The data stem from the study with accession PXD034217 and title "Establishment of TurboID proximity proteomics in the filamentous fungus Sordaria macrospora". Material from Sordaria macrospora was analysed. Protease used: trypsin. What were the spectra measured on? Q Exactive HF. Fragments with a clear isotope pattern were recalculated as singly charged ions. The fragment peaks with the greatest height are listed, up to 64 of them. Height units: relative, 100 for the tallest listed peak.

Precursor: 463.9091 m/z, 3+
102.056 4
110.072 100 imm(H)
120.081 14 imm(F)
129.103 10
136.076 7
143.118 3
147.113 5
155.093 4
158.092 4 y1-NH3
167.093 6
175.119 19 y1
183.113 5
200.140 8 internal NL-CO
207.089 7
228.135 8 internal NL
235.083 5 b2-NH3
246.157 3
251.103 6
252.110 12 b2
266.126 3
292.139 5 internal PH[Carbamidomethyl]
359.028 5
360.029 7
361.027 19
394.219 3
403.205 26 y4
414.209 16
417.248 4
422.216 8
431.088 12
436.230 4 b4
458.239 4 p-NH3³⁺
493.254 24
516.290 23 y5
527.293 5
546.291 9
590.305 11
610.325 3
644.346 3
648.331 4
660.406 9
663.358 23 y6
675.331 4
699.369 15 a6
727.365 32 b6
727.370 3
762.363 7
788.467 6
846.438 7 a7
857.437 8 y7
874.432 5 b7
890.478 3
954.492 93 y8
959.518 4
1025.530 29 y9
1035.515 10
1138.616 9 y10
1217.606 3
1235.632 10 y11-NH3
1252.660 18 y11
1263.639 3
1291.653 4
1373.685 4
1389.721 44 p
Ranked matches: {"HNLAPH[Carbamidomethyl]FIGGNR": 0.75}
Precursor neutral mass: 1388.705 Da